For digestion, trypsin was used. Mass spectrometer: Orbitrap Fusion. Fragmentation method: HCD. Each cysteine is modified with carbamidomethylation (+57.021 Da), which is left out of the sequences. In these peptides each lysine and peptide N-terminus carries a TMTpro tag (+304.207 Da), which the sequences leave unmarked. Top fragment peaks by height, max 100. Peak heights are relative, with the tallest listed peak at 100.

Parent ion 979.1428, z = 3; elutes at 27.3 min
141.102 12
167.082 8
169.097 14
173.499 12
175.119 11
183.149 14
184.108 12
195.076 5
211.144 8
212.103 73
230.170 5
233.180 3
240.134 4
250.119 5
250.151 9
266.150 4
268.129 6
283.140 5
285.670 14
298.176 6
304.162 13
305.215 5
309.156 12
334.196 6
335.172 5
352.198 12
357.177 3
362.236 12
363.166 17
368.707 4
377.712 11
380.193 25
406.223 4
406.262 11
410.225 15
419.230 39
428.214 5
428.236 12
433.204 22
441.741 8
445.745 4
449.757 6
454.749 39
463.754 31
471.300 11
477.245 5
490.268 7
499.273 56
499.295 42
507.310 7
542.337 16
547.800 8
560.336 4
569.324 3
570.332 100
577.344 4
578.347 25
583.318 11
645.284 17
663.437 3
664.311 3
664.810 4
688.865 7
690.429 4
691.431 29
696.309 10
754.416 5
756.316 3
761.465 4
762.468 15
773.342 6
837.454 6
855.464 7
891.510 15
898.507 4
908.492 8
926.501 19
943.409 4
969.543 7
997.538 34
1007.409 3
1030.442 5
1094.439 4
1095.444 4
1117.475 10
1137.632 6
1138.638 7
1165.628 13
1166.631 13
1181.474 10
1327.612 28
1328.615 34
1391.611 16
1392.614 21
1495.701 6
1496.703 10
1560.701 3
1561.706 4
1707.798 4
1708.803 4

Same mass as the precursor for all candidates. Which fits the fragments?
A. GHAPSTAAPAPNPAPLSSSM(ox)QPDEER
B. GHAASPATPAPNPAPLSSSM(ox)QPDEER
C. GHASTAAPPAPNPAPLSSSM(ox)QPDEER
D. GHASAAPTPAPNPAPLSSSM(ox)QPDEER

GHAPSTAAPAPNPAPLSSSM(ox)QPDEER, listed as A.

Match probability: 99%
Interpreted peaks: 175.119 (y1+); 304.162 (y2+); 433.204 (y3+); 645.284 (y5+); 773.342 (y6+); 1007.409 (y8+); 1094.439 (y9+); 1181.474 (y10+); 1391.611 (y12+); 696.309 (y12++); 362.236 (b1+); 499.295 (b2+); 250.151 (b2++); 570.332 (b3+); 285.670 (b3++); 334.196 (b4++); 754.416 (b5+); 377.712 (b5++); 855.464 (b6+); 428.236 (b6++); 926.501 (b7+); 463.754 (b7++); 997.538 (b8+); 499.273 (b8++); 547.800 (b9++); 1165.628 (b10+); 583.318 (b10++); 688.865 (b12++); 756.316 (y6-NH3+); 943.409 (y8-CH4SO+); 1030.442 (y9-CH4SO+); 1117.475 (y10-CH4SO+); 1327.612 (y12-CH4SO+); 664.311 (y12-CH4SO++); 1495.701 (y14-CH4SO+); 368.707 (b5-H2O++); 837.454 (b6-H2O+); 419.230 (b6-H2O++); 908.492 (b7-H2O+); 454.749 (b7-H2O++); 490.268 (b8-H2O++); 471.300 (a2+); 542.337 (a3+); 898.507 (a7+); 969.543 (a8+); 1137.632 (a10+); 141.102 (internal AP-CO); 169.097 (internal AP); 183.149 (internal PL-CO); 184.108 (internal PN-CO); 211.144 (internal PL); 212.103 (internal PN); 240.134 (internal AAP); 266.150 (internal PAP); 283.140 (internal APN); 298.176 (internal PLS); 309.156 (internal PNP); 357.177 (internal APST); 380.193 (internal PAPN); 428.214 (internal PSTAA); 477.245 (internal PAPNP); 305.215 (whole tag); 664.810 (y12-CH4SO++ 13C); 1095.444 (y9+ 13C); 1138.638 (a10+ 13C); 1166.631 (b10+ 13C); 1328.615 (y12-CH4SO+ 13C); 1392.614 (y12+ 13C); 1496.703 (y14-CH4SO+ 13C)